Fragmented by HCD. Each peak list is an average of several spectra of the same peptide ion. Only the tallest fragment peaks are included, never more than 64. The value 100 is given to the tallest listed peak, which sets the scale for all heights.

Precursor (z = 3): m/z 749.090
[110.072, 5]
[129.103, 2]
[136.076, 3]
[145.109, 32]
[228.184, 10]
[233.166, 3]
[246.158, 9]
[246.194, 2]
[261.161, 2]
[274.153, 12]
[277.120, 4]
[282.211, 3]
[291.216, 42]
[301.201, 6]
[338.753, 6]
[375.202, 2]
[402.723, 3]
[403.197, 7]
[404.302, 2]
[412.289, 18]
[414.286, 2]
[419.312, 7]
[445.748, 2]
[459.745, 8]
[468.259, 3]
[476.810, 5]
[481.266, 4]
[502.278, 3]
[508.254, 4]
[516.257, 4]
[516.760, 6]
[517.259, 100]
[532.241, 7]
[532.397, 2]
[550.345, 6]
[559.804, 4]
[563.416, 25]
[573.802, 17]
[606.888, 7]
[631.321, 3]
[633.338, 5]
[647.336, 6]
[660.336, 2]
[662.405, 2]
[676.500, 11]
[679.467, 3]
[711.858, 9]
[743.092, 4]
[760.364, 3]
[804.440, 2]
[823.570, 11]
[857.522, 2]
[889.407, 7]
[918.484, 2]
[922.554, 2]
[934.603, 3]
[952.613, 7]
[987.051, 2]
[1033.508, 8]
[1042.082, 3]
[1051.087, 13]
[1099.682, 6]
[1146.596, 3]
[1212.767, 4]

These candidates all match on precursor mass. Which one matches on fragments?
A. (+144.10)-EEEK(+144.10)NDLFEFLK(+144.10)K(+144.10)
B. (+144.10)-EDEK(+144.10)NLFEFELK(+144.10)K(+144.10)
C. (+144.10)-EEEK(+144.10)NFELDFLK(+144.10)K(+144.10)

Option A. The matched b and y ions number 27 for A, 9 for B and 16 for C.

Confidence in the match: high
Fragment matches: 517.259 -> b6^2+ | 291.216 -> y1 | 145.109 -> intact tag | 563.416 -> y2 | 412.289 -> y4^2+ | 573.802 -> b7^2+ | 274.153 -> b1 | 676.500 -> y3 | 823.570 -> y4 | 246.158 -> a1 | 711.858 -> b9^2+ | 1033.508 -> b6 | 459.745 -> b5^2+ | 952.613 -> y5 | 606.888 -> y7^2+ | 532.241 -> b3 | 403.197 -> b2 | 647.336 -> b8^2+ | 1099.682 -> y6 | 550.345 -> y6^2+ | 338.753 -> y3^2+ | 476.810 -> y5^2+ | 508.254 -> b6-18^2+ | 1212.767 -> y7 | 277.120 -> int FE | 743.092 -> precursor-18^3+ | 502.278 -> int K(+144.10)ND | 402.723 -> b4^2+ | 233.166 -> int LF-28 | 282.211 -> y2^2+ | 631.321 -> int EK(+144.10)ND | 934.603 -> y5-18 | 1146.596 -> b7 | 918.484 -> b5 | 857.522 -> y10^2+ | 375.202 -> a2 | 804.440 -> b4 | 662.405 -> int EFLK(+144.10) | 261.161 -> int LF